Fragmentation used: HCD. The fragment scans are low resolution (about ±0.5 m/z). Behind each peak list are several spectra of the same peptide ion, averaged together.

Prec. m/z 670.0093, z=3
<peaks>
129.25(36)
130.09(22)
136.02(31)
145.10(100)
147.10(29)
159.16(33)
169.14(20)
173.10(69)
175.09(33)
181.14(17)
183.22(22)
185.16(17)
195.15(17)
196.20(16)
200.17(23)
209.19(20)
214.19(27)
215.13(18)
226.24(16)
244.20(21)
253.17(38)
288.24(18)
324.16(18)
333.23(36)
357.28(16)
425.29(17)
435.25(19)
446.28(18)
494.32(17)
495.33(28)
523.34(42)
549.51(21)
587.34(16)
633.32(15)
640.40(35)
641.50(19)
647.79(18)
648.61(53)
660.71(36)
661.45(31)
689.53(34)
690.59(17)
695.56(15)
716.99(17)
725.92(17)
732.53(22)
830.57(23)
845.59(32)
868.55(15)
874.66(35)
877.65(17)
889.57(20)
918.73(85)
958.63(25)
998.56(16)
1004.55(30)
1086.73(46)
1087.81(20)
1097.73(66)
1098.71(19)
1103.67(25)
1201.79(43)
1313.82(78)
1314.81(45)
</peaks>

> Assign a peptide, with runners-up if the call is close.
TAAQEGHPLVDTVNELWK
ID confidence: near certain, 99%

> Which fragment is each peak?
145.10  a_2
918.73  y_16++
1313.82  y_11
173.10  b_2
1314.81  y_11 13C
660.71  b_13++
333.23  y_2
689.53  y_5
159.16  immonium W
1004.55  y_8 or b_10
147.10  y_1
1103.67  y_9
244.20  b_3
889.57  y_7
288.24  y_4++
446.28  y_3
690.59  y_5 13C
725.92  y_12++
226.24  b_3-H2O

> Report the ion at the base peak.
m/z 145.10 represents a_2, namely the first 2 residues (TA), charge 1+, minus CO.

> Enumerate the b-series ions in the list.
b2, b3 and b13.

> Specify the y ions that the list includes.
y1, y2, y3, y4, y5, y7, y9, y11, y12 and y16.

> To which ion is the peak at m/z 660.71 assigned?
At m/z 660.71: b_13++, corresponding to the first 13 residues (TAAQEGHPLVDTV), charge 2+.